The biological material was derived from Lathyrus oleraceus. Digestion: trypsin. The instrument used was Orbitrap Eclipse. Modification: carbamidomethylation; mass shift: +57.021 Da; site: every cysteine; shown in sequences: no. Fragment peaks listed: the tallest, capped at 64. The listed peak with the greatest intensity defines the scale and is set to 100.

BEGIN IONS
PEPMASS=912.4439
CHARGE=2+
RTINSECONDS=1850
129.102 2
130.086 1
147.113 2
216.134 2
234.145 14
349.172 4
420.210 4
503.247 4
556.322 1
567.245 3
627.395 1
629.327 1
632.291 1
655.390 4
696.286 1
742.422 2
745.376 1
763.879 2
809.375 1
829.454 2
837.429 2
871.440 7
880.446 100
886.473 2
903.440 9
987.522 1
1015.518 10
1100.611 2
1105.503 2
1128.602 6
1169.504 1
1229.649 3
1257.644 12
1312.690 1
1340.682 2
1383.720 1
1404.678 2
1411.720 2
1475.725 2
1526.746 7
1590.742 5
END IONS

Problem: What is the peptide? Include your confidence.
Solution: RLGQTVSSGELEM(ox)ADSK
Certainty: 99%
Also possible: nothing close

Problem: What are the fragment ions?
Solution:
* 880.45 = parent-CH4SO++
* 234.15 = y2
* 1257.64 = b12
* 1015.52 = b10
* 903.44 = parent-H2O++
* 1526.75 = b15-CH4SO
* 1128.60 = b11
* 1590.74 = b15
* 655.39 = b6
* 349.17 = y3
* 420.21 = y4
* 503.25 = y5-CH4SO
* 1229.65 = a12
* 567.25 = y5
* 129.10 = y1-H2O
* 1411.72 = b14-CH4SO
* 742.42 = b7
* 829.45 = b8
* 1340.68 = b13-CH4SO
* 147.11 = y1
* 1404.68 = b13
* 1100.61 = a11
* 216.13 = y2-H2O
* 886.47 = b9
* 1105.50 = y11-CH4SO
* 1475.73 = b14
* 987.52 = a10
* 632.29 = y6-CH4SO
* 627.40 = a6
* 696.29 = y6
* 809.38 = y7
* 745.38 = y7-CH4SO
* 629.33 = b12++
* 556.32 = b5
* 1169.50 = y11
* 130.09 = y1-NH3

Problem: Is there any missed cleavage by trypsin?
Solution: Cleavage was missed after R1, for a total of 1.